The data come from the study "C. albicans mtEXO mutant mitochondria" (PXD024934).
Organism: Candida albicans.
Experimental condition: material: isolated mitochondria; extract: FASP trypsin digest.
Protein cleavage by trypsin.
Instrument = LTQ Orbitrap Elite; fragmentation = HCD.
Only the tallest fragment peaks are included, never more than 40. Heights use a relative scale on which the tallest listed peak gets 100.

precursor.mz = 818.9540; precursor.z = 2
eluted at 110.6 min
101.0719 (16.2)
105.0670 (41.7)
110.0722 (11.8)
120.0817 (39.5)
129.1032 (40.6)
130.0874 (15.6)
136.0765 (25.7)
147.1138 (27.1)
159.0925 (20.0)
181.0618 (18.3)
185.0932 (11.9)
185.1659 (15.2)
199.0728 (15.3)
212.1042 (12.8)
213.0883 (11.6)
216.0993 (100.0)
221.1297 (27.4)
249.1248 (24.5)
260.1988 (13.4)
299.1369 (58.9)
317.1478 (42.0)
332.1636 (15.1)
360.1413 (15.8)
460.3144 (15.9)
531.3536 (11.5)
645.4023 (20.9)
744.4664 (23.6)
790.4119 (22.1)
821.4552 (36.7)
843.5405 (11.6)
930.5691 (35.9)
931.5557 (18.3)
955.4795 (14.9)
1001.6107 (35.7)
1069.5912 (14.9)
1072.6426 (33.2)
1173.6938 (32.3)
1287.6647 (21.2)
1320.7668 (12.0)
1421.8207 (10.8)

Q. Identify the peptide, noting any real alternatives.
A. SQTFTAASVVNASLLK
Probability: 0.99

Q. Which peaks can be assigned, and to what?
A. {"immonium Q": 101.0719, "immonium F": 120.0817, "y1-18": 129.1032, "y1-17": 130.0874, "y1": 147.1138, "b2-17": 199.0728, "b2": 216.0993, "int. TF-28": 221.1297, "int. TF": 249.1248, "y2": 260.1988, "b3-18": 299.1369, "b3": 317.1478, "y4": 460.3144, "y5": 531.3536, "y6": 645.4023, "y7": 744.4664, "y8": 843.5405, "y9": 930.5691, "y10": 1001.6107, "y11": 1072.6426, "y12": 1173.6938, "y13": 1320.7668, "y14": 1421.8207}

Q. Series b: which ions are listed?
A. b2 and b3.